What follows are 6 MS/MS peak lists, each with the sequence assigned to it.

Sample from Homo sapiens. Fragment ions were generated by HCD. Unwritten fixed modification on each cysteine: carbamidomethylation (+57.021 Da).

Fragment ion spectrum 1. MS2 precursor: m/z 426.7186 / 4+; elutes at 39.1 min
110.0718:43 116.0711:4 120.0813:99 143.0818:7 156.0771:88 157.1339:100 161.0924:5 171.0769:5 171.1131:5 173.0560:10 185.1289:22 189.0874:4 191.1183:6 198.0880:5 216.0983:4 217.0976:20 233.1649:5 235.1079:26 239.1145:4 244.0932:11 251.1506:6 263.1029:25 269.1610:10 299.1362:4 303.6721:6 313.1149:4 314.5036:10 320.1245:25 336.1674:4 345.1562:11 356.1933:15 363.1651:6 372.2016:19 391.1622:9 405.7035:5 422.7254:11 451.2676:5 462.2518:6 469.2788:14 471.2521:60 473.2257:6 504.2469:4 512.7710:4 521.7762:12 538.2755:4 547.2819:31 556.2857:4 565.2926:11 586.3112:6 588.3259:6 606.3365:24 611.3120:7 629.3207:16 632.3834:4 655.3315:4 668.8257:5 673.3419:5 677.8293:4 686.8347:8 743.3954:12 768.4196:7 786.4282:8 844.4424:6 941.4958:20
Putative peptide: AIFDGASTPTHHLSLH
Confidence in the match: very strong
Precursor mass error: +1.5 ppm; Protein match: Cerebral cavernous malformations 2 protein (CCM2, Q9BSQ5)
Peak annotations: 110.0718 immonium H, 120.0813 immonium F, 156.0771 y1, 157.1339 a2, 161.0924 int ST-CO, 171.0769 int ST-H2O, 173.0560 int DG, 185.1289 b2, 189.0874 int ST, 198.0880 int GAS-H2O, 216.0983 int GAS, 235.1079 int FD-CO, 239.1145 int TH, 244.0932 int DGA, 251.1506 y2-H2O, 263.1029 int FD, 269.1610 y2, 303.6721 y5++, 314.5036 y8+++, 320.1245 int FDG, 336.1674 int PTH, 356.1933 y3, 372.2016 y6++, 391.1622 int FDGA, 422.7254 y7++, 451.2676 y4-H2O, 469.2788 y4, 471.2521 y8++, 473.2257 int PTHH, 504.2469 b5, 512.7710 y9-H2O++, 521.7762 y9++, 556.2857 y10-H2O++, 565.2926 y10++, 586.3112 int PTHHL, 588.3259 y5-H2O, 606.3365 y5, 629.3207 y12++, 673.3419 int PTHHLS, 677.8293 y13-H2O++, 686.8347 y13++, 743.3954 y6, 844.4424 y7, 941.4958 y8

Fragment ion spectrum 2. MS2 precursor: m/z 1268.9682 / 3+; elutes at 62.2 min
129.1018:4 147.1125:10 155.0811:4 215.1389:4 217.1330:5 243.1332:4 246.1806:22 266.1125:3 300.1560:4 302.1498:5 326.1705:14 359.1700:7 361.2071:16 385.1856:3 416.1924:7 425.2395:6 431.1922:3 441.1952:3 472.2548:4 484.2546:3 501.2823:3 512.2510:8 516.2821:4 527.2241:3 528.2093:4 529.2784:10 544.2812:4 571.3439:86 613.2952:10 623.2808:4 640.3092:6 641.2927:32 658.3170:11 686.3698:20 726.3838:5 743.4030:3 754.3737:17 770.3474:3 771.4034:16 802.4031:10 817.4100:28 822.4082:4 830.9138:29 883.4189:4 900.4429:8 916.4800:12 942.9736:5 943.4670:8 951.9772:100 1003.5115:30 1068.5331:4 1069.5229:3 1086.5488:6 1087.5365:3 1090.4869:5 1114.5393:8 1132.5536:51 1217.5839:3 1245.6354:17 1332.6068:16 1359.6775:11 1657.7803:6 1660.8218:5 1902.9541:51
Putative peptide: TEWNLFIDAMLLVAERLEGPFNIESVMDPIDVK
Confidence in the match: strong
Precursor mass error: -8.6 ppm; Protein match: Glypican-6 (GPC6, Q9Y625)
Peak annotations: 129.1018 y1-H2O, 147.1125 y1, 155.0811 int GP, 215.1389 int LE-CO, 243.1332 int LE, 246.1806 y2, 300.1560 int IDA, 302.1498 int GPF, 326.1705 int DPI, 359.1700 int PFN, 361.2071 y3, 416.1924 int GPFN, 425.2395 int PIDV, 431.1922 int IDAM, 441.1952 int DPID, 472.2548 int PFNI, 571.3439 y5, 686.3698 y6, 802.4031 y14++, 817.4100 y7, 822.4082 y15-NH3++, 830.9138 y15++, 916.4800 y8, 1003.5115 y9, 1114.5393 y10-H2O, 1132.5536 y10, 1245.6354 y11, 1359.6775 y12, 1660.8218 y15, 1902.9541 parent++

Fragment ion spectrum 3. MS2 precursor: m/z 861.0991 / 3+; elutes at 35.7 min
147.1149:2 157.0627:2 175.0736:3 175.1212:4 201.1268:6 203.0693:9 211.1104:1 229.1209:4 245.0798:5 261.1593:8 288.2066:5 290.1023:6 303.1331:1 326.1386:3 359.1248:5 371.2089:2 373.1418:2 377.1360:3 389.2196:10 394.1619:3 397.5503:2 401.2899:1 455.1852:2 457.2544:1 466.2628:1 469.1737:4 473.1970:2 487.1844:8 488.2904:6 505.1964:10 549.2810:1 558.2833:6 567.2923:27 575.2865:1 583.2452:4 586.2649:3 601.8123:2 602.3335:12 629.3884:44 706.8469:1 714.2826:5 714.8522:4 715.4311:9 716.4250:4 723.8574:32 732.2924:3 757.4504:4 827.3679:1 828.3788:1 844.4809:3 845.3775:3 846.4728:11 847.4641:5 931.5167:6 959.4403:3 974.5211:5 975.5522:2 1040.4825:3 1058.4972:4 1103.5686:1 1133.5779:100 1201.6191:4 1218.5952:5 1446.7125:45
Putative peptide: [Acetyl]-VFRGRMSMKEVDEQMLNVQNK
Confidence in the match: very strong
Precursor mass error: +5.6 ppm
Peak annotations: 147.1149 y1, 261.1593 y2, 371.2089 y3-H2O, 373.1418 int DEQ, 389.2196 y3, 473.1970 int EVDE, 488.2904 y4, 602.3335 y5, 714.8522 y12-H2O++, 723.8574 y12++, 974.5211 y8, 1103.5686 y9, 1218.5952 y10, 1446.7125 y12

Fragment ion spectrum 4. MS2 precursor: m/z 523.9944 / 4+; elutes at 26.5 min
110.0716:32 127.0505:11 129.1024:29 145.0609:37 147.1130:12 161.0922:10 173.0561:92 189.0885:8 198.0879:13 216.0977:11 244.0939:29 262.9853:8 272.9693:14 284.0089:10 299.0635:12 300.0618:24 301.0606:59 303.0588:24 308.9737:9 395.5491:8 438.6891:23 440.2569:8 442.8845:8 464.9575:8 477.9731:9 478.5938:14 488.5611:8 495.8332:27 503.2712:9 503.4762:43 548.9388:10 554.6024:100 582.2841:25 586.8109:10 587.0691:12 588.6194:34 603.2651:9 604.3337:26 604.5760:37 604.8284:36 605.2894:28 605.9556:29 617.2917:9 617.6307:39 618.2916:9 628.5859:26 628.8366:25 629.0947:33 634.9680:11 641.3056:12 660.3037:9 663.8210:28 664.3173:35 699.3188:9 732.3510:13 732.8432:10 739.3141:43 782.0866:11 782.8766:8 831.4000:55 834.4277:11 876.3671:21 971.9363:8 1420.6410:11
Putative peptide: DGASTPTHHLSLHSDDSSTK
Confidence in the match: strong
Precursor mass error: +1.3 ppm; Protein match: Cerebral cavernous malformations 2 protein (CCM2, Q9BSQ5)
Peak annotations: 110.0716 immonium H, 129.1024 y1-H2O, 145.0609 a2, 147.1130 y1, 173.0561 b2, 216.0977 a3, 244.0939 b3, 438.6891 y8++, 442.8845 y12+++, 554.6024 y15+++, 617.2917 y17+++, 663.8210 y12++, 664.3173 y12++ isotope, 732.3510 y13++, 739.3141 y7, 782.8766 y14++, 831.4000 y15++, 876.3671 y8

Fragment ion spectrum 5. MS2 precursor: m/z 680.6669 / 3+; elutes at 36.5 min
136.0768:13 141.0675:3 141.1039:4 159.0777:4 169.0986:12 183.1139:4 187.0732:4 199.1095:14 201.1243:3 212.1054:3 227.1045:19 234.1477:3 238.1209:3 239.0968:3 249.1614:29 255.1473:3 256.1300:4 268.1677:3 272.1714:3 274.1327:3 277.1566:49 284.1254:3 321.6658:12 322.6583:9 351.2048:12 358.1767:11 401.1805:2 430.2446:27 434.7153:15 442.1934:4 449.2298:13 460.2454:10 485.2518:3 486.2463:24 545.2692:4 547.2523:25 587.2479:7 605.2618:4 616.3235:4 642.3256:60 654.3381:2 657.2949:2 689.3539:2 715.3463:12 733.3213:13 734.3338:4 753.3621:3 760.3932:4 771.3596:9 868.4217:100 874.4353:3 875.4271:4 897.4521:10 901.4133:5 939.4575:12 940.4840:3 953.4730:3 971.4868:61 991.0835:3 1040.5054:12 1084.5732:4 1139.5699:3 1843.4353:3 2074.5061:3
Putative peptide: ADPASYQPAVTAPEPDASPR
Confidence in the match: very strong
Precursor mass error: +9.4 ppm; Protein match: Mesoderm induction early response protein 2 (MIER2, Q8N344)
Peak annotations: 136.0768 immonium Y, 141.1039 int PA-CO, 159.0777 a2, 169.0986 int PA, 183.1139 int VT-H2O, 187.0732 b2, 199.1095 int PE-CO, 201.1243 int VT, 227.1045 int PE, 255.1473 y2-NH3, 256.1300 a3, 268.1677 int PAV, 272.1714 y2, 284.1254 b3, 321.6658 y6++, 430.2446 y4, 434.7153 y8++, 442.1934 b5, 545.2692 y5, 547.2523 int PASYQ, 587.2479 b6-H2O, 605.2618 b6, 642.3256 y6, 654.3381 y13++, 733.3213 b7, 753.3621 y7-H2O, 771.3596 y7, 868.4217 y8, 901.4133 b9, 939.4575 y9, 1040.5054 y10, 1139.5699 y11

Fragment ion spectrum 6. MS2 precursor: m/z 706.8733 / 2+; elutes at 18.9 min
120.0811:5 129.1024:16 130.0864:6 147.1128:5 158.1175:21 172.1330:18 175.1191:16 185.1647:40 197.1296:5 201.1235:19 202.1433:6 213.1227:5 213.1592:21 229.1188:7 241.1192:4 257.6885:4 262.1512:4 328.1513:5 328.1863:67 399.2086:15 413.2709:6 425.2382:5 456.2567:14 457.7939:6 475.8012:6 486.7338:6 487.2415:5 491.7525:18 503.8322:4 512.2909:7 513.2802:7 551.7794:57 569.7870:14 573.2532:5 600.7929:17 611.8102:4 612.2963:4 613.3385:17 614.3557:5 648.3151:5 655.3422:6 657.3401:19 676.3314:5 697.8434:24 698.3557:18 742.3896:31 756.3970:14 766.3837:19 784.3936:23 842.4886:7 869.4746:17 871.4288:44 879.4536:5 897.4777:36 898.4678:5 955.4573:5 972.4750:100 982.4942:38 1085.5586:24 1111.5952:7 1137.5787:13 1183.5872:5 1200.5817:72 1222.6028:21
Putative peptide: VLDITEETLHSR
Confidence in the match: very strong
Precursor mass error: +0.9 ppm; Protein match: Large ribosomal subunit protein uL10 (RPLP0, P05388)
Peak annotations: 175.1191 y1, 185.1647 a2, 201.1235 int LD-CO, 213.1592 b2, 229.1188 int LD, 262.1512 y2, 328.1863 b3, 399.2086 y3, 486.7338 y8++, 512.2909 y4, 600.7929 y10++, 613.3385 y5, 657.3401 y11++, 698.3557 parent-NH3++, 742.3896 y6, 871.4288 y7, 955.4573 y8-NH3, 972.4750 y8, 1085.5586 y9, 1200.5817 y10